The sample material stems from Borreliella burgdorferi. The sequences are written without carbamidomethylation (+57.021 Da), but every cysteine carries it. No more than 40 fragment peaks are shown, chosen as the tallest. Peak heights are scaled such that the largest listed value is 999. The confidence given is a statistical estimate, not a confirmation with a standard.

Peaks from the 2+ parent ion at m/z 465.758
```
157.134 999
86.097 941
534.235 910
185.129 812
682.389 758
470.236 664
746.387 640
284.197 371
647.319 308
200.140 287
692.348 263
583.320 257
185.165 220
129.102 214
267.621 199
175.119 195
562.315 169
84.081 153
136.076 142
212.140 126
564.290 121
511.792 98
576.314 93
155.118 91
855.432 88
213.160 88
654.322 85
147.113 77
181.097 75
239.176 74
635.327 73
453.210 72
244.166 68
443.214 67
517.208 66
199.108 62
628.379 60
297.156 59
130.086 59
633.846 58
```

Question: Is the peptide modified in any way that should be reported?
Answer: Yes; oxidation on M6.

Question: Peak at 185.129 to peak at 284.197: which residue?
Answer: The residue mass of valine (V) is 99.068, which matches the gap of 99.068.

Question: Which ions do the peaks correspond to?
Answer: 175.12 y1 | 534.24 y4 | 267.62 y4++ | 647.32 y5 | 746.39 y6 | 185.13 b2 | 284.20 b3 | 470.24 y4-CH4SO | 517.21 y4-NH3 | 583.32 y5-CH4SO | 682.39 y6-CH4SO | 157.13 a2 | 185.17 internal IV-CO | 213.16 internal IV | 86.10 imm L/I

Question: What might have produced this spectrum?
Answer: AIVIPM(+15.99)DR (prob. 0.99)

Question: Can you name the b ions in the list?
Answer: b2 and b3.

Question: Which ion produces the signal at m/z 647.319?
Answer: m/z 647.319 is labelled y5, which refers to the last 5 residues (IPMDR), charge 1+.